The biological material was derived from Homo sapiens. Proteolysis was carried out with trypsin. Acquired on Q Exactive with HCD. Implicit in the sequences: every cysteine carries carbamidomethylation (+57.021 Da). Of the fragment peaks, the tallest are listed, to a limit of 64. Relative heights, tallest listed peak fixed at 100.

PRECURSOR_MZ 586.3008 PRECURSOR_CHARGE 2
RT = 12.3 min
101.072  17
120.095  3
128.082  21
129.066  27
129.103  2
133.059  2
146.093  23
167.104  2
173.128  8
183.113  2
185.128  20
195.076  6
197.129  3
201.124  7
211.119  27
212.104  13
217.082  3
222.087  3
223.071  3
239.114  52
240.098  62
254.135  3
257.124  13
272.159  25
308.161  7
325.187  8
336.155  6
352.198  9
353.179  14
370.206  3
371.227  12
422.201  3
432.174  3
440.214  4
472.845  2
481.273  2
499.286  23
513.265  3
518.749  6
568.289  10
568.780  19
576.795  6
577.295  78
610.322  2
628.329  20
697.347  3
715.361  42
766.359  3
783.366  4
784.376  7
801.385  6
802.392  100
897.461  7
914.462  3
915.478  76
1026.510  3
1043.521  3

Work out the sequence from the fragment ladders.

Precursor at m/z 586.3008 and 2+, hence neutral mass 1170.587 Da.

From the C-terminus, the y series, with water plus one proton (19.018) as its origin:
y1 185.128: +166.110 = R(+10.01)
y2 272.159: +87.031 = S
y3 371.227: +99.068 = V
y4 499.286: +128.059 = Q
y5 628.329: +129.043 = E
y6 715.361: +87.032 = S
y7 802.392: +87.031 = S
y8 915.478: +113.086 = L/I
End of the y ladder to MH+: 256.12 = maybe Q + Q

The b-ion series, read from the N-terminus, with a start of 1.007 (one proton):
b2 257.124: +256.117 = maybe Q + Q
b3 370.206: +113.082 = L/I

Reading, N- to C-terminus: <256.117>LSSEQVSR[+10.0083] (unresolved stretches are given as masses). Read L as L or I.

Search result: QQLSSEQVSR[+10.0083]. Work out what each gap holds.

The gap of 256.117 is QQ, calculated 256.117.
Total: 1170.587 Da calculated, 1170.587 Da from the precursor.

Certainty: secure, 99%
Peak annotations:
185.128 → y1 +R[+10.0083]
272.159 → y2 +S
371.227 → y3 +V
499.286 → y4 +Q
628.329 → y5 +E
715.361 → y6 +S
802.392 → y7 +S
915.478 → y8 +L
257.124 → b2 +QQ
370.206 → b3 +L
481.273 → y4-18
610.322 → y5-18
697.347 → y6-18
784.376 → y7-18
897.461 → y8-18
1026.510 → y9-17
513.265 → y9-18^2
239.114 → b2-18
240.098 → b2-17
352.198 → b3-18
353.179 → b3-17
440.214 → b4-17
783.366 → b7-18
101.072 → a1
577.295 → precursor-18^2
173.128 → internal LS-28
183.113 → internal LS-18
201.124 → internal LS
217.082 → internal SE
432.174 → internal SSEQ